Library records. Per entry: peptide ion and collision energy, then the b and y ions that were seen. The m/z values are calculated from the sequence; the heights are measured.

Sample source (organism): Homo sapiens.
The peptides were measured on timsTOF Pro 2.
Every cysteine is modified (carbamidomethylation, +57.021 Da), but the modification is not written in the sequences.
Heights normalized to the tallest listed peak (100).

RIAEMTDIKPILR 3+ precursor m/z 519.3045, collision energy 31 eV
288.203 26 y2
313.721 9 y5^2+
341.230 29 b3
351.684 26 b6^2+
370.263 17 y6^2+
401.287 12 y3
470.272 24 b4
498.340 100 y4
578.313 25 b10^2+
601.313 17 b5
608.342 26 y10^2+
626.435 19 y5
643.860 26 y11^2+
702.360 17 b6
739.519 15 y6
817.387 65 b7
854.546 25 y7
930.471 21 b8
955.594 7 y8
1058.566 17 b9

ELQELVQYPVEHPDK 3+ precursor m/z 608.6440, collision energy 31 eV
243.134 97 b2
262.140 92 y2
359.193 50 y3
371.193 62 b3
500.235 64 b4
606.306 78 y10^2+
613.319 83 b5
625.294 71 y5
662.848 76 y11^2+
712.388 53 b6
727.370 100 y12^2+
791.399 57 y13^2+
821.415 73 y7
984.479 60 y8
1003.509 29 b8
1112.537 25 y9

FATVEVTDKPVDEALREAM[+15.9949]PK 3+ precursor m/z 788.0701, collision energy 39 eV
219.113 41 b2
320.160 32 b3
419.229 78 b4
530.776 58 y9^2+
548.271 30 b5
647.340 30 b6
686.350 43 y12^2+
716.354 54 b13^2+
750.398 42 y13^2+
807.911 53 y14^2+
858.435 60 y15^2+
860.466 60 y7
907.969 30 y16^2+
931.503 100 y8
950.986 47 b17^2+
972.491 78 y17^2+
991.509 47 b9
1060.546 53 y9
1072.549 42 y19^2+
1187.631 24 b11
1302.658 21 b12
1371.694 61 y12
1431.700 22 b13

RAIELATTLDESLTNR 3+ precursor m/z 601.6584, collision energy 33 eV
583.356 53 b5
590.326 90 y5
654.393 76 b6
719.368 100 y6
755.441 50 b7
834.395 92 y7
856.489 64 b8
969.573 92 b9
1048.527 50 y9
1084.600 88 b10

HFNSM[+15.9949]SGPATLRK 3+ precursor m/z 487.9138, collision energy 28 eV
285.135 88 b2
343.221 97 y6^2+
371.732 58 y7^2+
399.178 52 b3
416.298 82 y3
486.210 80 b4
488.766 98 y9^2+
517.346 58 y4
532.282 91 y10^2+
588.383 57 y5
589.303 84 y11^2+
633.245 40 b5
658.314 78 b12^2+
662.838 6 y12^2+
685.436 98 y6
720.277 63 b6
742.457 47 y7
777.298 100 b7
829.489 53 y8